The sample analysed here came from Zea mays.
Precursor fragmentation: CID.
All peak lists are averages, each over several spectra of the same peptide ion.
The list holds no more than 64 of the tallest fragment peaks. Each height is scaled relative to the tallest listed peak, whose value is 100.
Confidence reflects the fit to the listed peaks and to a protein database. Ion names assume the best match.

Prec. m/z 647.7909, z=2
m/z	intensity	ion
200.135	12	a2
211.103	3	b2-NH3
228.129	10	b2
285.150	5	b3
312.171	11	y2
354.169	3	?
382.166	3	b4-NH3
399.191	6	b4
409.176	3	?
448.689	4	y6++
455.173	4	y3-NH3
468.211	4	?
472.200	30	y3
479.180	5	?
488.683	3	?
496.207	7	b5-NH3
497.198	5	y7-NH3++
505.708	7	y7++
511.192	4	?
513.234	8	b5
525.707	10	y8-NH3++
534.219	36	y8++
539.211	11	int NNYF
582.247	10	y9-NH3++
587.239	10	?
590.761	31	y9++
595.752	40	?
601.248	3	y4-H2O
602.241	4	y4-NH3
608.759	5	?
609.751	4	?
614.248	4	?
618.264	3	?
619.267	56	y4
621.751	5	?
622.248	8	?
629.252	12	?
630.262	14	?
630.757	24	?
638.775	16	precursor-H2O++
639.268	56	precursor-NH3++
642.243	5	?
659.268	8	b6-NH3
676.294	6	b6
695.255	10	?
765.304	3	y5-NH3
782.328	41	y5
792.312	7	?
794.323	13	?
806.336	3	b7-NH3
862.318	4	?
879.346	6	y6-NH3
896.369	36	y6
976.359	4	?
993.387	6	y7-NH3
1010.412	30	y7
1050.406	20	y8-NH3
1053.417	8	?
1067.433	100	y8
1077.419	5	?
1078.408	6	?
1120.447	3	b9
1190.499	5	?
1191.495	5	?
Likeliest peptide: NLGNNYFC(cam)HR
Chance of being right: 99%
Molecular formula: C55H79N19O16S